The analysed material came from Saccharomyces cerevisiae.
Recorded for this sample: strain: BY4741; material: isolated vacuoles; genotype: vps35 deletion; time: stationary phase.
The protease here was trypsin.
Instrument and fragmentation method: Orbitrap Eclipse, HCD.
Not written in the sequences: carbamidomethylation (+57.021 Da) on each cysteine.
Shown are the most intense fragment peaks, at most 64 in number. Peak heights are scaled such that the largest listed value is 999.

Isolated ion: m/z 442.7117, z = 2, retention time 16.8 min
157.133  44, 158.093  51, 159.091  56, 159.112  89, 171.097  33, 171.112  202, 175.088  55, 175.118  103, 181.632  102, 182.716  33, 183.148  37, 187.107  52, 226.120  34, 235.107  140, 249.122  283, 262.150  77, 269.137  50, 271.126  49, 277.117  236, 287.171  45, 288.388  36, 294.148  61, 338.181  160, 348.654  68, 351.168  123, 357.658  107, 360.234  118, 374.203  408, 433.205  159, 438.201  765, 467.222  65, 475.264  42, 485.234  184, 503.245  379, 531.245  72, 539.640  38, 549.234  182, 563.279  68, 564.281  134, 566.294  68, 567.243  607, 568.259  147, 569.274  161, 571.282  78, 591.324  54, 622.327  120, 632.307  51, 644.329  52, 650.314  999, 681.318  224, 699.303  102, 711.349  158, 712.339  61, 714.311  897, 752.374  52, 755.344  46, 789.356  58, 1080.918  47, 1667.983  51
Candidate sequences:
#1 GLFESGM(ox)K (near certain, 99%)
Elemental formula: C38H61N9O13S
Precursor mass error: -2.4 ppm
Share of listed intensity explained: 54%
Protein's organism: Saccharomyces cerevisiae
Precursor neutral mass: 883.409 Da
Residues whose order the peaks leave open: G1-L2, M7-K8
Annotated peaks: 171.112 b2; 287.171 y3-CH4SO; 294.148 y2; 348.654 y6-H2O^2+; 351.168 y3; 357.658 y6^2+; 374.203 y4-CH4SO; 438.201 y4; 503.245 y5-CH4SO; 549.234 y5-H2O; 567.243 y5; 650.314 y6-CH4SO; 714.311 y6